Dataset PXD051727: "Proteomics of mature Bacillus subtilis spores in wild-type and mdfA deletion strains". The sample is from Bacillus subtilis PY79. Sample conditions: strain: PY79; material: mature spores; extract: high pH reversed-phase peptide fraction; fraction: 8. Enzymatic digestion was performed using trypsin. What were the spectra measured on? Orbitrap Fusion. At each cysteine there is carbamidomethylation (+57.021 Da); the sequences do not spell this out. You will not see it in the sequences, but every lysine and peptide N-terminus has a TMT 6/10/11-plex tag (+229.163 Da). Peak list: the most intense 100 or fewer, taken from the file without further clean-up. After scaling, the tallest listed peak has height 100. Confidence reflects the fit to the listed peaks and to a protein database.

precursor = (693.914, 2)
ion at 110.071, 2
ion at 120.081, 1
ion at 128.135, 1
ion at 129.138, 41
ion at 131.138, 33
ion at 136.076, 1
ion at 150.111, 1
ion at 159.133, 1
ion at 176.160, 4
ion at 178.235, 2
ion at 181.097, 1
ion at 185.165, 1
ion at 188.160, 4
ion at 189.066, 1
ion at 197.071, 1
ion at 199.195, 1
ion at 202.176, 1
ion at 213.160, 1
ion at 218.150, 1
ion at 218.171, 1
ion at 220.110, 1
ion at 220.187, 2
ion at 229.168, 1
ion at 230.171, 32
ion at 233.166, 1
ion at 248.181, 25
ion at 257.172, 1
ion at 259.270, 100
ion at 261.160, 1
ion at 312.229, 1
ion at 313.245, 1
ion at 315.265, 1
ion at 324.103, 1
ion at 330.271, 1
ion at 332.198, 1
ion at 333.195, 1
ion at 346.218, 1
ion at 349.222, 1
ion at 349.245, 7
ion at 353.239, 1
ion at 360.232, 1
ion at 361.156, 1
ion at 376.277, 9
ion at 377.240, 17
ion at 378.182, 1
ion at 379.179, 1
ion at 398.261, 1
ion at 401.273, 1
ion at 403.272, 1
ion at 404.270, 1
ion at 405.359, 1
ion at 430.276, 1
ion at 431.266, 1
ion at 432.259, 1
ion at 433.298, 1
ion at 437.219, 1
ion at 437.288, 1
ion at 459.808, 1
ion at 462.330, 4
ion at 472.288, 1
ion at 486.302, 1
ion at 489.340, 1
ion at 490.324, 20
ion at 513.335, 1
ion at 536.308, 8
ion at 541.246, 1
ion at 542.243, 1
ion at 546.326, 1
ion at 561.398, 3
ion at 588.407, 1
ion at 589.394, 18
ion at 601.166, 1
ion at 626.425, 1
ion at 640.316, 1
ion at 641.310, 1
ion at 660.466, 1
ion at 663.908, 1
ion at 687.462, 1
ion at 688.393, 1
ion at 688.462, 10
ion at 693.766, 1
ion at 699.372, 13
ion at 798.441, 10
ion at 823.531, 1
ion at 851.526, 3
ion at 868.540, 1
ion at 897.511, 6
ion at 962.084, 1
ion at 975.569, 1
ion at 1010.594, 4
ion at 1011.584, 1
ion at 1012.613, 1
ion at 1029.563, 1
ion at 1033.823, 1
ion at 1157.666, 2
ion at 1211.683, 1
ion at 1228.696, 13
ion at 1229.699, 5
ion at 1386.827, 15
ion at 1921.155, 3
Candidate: FLVVYCK [99%]
Modifications: only the fixed ones; Calculated monoisotopic mass: 1385.8147 Da; Intensity explained: 56%; From protein: Uncharacterized protein YpzJ (ypzJ, C0H447); Species: Bacillus subtilis; Observed mass: 1385.813 Da; Order taken from the database: none
What each peak is: imm. F = 120.081; reporter = 128.135; reporter = 129.138; reporter = 131.138; imm. Y = 136.076; cleaved tag = 230.171; internal-LVV = 312.229; a1 = 349.245; y1 = 376.277; b1 = 377.240; a2 = 462.330; b2 = 490.324; y2 = 536.308; a3 = 561.398; b3 = 589.394; a4 = 660.466; b4 = 688.462; y3 = 699.372; y4 = 798.441; a5 = 823.531; b5 = 851.526; y5 = 897.511; y6 = 1010.594; parent = 1386.827